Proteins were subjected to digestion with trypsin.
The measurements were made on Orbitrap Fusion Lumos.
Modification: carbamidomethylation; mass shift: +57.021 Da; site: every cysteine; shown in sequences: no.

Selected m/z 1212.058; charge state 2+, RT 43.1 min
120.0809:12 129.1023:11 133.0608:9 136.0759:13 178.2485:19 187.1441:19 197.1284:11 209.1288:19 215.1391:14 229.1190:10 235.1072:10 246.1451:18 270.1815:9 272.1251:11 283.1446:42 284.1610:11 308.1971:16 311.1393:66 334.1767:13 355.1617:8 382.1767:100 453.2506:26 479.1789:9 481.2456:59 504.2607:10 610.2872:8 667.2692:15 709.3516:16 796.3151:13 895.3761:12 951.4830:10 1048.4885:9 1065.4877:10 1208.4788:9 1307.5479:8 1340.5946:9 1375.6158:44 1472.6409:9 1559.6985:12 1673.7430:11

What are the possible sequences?
FYAVVELEGDHDPSNNTTSTIN
Match confidence: very strong

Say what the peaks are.
382.1767 -> b_3 | 311.1393 -> b_2 | 481.2456 -> b_4 | 1375.6158 -> b_12 | 283.1446 -> a_2 | 453.2506 -> a_4 | 187.1441 -> int(TI-CO) | 246.1451 -> y_2 | 709.3516 -> b_6 | 215.1391 -> int(TI) | 334.1767 -> int(YAV) | 136.0759 -> imm(Y) | 120.0809 -> imm(F) | 1559.6985 -> b_14 | 1673.7430 -> b_15 | 197.1284 -> int(TI-H2O) | 235.1072 -> int(YA) | 229.1190 -> y_2-NH3 | 951.4830 -> b_8 | 133.0608 -> y_1 | 1048.4885 -> y_10 | 270.1815 -> int(AVV)